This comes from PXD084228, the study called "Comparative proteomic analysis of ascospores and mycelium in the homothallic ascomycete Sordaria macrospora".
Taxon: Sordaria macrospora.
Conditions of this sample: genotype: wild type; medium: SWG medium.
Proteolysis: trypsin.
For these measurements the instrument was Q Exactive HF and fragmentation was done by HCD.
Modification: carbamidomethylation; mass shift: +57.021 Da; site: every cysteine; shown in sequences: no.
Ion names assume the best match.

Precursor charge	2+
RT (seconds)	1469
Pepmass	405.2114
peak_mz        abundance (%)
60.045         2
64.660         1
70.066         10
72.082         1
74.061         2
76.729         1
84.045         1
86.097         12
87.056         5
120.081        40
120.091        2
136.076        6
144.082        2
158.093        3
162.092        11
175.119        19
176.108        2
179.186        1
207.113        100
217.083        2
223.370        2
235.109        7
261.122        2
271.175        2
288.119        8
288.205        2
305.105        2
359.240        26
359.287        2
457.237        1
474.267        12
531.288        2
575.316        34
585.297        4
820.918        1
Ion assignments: 175.12 is y1 +R | 288.21 is y2 +L | 359.24 is y3 +A | 474.27 is y4 +D | 575.32 is y5 +T | 235.11 is b2 +SF | 158.09 is y1-NH3 | 271.18 is y2-NH3 | 457.24 is y4-NH3 | 60.05 is a1 | 207.11 is a2 | 217.08 is int TD | 288.12 is int TDA | 74.06 is Imm-T | 86.10 is Imm-L/I | 120.08 is Imm-F
Ranked matches: {"SFTDALR": "99%"}
Modified residues: none
Calculated mass: 808.4079 Da
Intensity explained: 82%
Cleavages seen: 5 of 6
Species: Sordaria macrospora
Neutral mass: 808.408 Da